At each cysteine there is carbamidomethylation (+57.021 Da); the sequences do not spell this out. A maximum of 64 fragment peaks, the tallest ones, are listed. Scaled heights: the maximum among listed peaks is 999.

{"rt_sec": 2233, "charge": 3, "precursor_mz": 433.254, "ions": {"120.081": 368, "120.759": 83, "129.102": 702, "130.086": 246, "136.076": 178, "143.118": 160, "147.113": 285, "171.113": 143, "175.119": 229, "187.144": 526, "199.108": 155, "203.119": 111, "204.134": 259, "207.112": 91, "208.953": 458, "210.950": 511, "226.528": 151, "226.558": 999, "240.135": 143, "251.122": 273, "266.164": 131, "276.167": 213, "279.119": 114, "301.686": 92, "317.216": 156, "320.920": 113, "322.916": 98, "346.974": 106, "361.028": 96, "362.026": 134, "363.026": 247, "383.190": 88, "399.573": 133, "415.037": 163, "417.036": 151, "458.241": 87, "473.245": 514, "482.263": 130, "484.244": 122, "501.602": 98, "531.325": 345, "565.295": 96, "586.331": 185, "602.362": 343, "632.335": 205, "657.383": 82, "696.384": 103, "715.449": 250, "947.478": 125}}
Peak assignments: {"a2": 171.113, "y1": 175.119, "b2": 199.108, "y4^2": 266.164, "y5^2": 301.686, "y11^3": 399.573, "b5": 484.244, "y4": 531.325, "b6-18": 565.295, "y5": 602.362, "b7": 696.384, "y6": 715.449}
Best hit: TPEGVVLAVEKR [secure]
Monoisotopic mass: 1296.7402 Da
Matched intensity: 20%
Bonds covered: 7 of 11
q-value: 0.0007
Order not fixed by the main ion series: E3-V5, V9-K11

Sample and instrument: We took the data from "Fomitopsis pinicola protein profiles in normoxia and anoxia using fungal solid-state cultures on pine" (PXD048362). The sample comes from Fomitopsis pinicola. Digested with trypsin. The mass spectrometer used for acquisition was Orbitrap Exploris 480.